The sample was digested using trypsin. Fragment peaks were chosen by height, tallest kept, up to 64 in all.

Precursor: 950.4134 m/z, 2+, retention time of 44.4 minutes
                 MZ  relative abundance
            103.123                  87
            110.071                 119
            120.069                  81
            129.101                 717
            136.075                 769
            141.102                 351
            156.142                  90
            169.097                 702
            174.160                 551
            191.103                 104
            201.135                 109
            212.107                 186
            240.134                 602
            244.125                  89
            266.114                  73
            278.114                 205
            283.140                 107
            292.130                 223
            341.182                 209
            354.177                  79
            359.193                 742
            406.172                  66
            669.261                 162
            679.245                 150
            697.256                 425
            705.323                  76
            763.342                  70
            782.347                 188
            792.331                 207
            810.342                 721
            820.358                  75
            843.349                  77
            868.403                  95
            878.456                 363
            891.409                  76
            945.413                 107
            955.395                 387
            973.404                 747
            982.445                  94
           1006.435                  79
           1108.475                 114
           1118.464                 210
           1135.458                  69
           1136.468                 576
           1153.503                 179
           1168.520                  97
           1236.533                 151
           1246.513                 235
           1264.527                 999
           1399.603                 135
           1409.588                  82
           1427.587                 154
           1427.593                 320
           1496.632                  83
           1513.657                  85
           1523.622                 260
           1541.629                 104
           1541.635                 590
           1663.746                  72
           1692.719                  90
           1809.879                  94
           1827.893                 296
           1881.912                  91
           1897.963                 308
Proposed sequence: EEDWHLYYQYNPAAT
Probability correct: 99%
Modifications: none; Elemental formula: C88H114N20O28; Calculated monoisotopic mass: 1898.8111 Da; Bond coverage: 8 of 14; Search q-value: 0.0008
Peak labels: 110.07 [imm H], 136.08 [imm Y], 141.10 [int. PA-CO], 169.10 [int. PA], 191.10 [y2], 240.13 [int. PAA], 278.11 [int. YN], 283.14 [int. NPA], 292.13 [int. YQ], 341.18 [y4-H2O], 354.18 [int. NPAA], 359.19 [y4], 406.17 [int. QYN], 669.26 [a5], 679.25 [b5-H2O], 697.26 [b5], 782.35 [a6], 792.33 [b6-H2O], 810.34 [b6], 945.41 [a7], 955.40 [b7-H2O], 973.40 [b7], 1108.48 [a8], 1118.46 [b8-H2O], 1136.47 [b8], 1236.53 [a9], 1246.51 [b9-H2O], 1264.53 [b9], 1399.60 [a10], 1409.59 [b10-H2O], 1427.59 [b10], 1523.62 [b11-H2O], 1541.64 [b11]